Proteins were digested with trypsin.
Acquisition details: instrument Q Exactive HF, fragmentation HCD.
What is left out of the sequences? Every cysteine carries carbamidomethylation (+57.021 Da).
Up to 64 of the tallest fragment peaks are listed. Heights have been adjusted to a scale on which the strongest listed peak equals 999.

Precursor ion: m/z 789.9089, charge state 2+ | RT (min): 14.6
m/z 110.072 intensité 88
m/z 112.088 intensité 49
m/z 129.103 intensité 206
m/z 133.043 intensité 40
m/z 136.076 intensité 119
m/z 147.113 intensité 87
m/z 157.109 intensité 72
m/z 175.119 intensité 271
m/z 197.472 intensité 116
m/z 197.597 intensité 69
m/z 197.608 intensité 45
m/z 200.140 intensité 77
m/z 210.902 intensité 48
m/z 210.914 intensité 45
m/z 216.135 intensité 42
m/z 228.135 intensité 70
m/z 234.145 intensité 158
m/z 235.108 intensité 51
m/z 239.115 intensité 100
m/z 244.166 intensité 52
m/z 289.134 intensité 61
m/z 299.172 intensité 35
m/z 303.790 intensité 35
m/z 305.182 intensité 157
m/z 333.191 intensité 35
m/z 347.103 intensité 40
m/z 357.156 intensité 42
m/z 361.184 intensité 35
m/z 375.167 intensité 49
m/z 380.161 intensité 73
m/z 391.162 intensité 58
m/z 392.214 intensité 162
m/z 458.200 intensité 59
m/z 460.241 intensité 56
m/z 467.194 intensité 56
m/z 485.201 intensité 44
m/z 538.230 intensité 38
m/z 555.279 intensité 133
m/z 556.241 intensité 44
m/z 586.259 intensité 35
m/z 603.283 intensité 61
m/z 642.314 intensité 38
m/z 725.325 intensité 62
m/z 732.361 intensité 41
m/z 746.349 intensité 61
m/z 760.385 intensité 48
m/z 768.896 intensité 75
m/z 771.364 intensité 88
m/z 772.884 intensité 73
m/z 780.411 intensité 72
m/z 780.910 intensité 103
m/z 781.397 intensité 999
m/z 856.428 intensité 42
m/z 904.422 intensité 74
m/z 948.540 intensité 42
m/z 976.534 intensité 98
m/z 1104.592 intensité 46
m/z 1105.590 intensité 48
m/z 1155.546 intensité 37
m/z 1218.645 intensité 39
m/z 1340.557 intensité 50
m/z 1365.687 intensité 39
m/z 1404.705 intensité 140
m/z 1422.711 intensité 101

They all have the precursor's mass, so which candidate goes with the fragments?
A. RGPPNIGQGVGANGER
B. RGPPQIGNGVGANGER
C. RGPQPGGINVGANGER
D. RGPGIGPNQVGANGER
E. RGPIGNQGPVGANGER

Selected: E, RGPIGNQGPVGANGER. Matched b and y ions by option: 9 for A, 9 for B, 9 for C, 9 for D and 12 for E.

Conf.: 99%
Annotated peaks: 175.12 y1 | 361.18 y3 | 603.28 y6 | 856.43 y9 | 1155.55 y12 | 1365.69 y14 | 1422.71 y15 | 780.41 b8 | 976.53 b10 | 1104.59 b12 | 1218.65 b13 | 1404.71 b15 | 157.11 y1-H2O | 458.20 y4-NH3 | 586.26 y6-NH3 | 948.54 a10 | 780.91 prec-H2O^2 | 781.40 prec-NH3^2 | 228.14 internal-VGA | 112.09 R-NH3 immonium | 1105.59 b12 iso1